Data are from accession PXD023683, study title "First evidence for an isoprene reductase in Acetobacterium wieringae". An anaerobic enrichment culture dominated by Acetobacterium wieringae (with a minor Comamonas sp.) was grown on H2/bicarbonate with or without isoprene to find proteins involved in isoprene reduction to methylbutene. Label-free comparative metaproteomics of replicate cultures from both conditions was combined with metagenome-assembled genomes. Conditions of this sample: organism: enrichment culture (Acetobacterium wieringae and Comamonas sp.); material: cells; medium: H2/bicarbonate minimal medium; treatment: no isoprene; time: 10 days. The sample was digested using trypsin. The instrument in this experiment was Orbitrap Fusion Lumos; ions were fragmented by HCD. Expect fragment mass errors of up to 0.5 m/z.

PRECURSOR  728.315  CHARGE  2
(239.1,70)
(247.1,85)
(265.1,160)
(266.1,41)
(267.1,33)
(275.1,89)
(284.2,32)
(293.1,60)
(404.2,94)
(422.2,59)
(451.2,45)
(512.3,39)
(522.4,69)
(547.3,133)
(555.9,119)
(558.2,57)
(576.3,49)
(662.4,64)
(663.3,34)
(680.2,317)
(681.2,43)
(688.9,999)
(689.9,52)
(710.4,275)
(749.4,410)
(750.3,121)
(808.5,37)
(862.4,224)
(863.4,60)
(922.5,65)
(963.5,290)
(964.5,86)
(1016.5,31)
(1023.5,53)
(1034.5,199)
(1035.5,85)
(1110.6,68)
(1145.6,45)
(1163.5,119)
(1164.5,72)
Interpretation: EYEATISDEENR [99%]
Modifications: none
Theoretical neutral mass: 1454.6161 Da
Intensity explained: 50%
Neutral mass: 1454.615 Da
Order not fixed by the main ion series: E1-Y2, E9-R12
Fragment annotation: 547.3 y4, 662.4 y5, 749.4 y6, 862.4 y7, 963.5 y8, 1034.5 y9, 1163.5 y10, 293.1 b2, 422.2 b3, 1016.5 y9-H2O, 1145.6 y10-H2O, 275.1 b2-H2O, 404.2 b3-H2O, 576.3 b5-H2O, 265.1 a2, 663.3 y5 iso1, 750.3 y6 iso1, 863.4 y7 iso1, 964.5 y8 iso1, 1035.5 y9 iso1, 1164.5 y10 iso1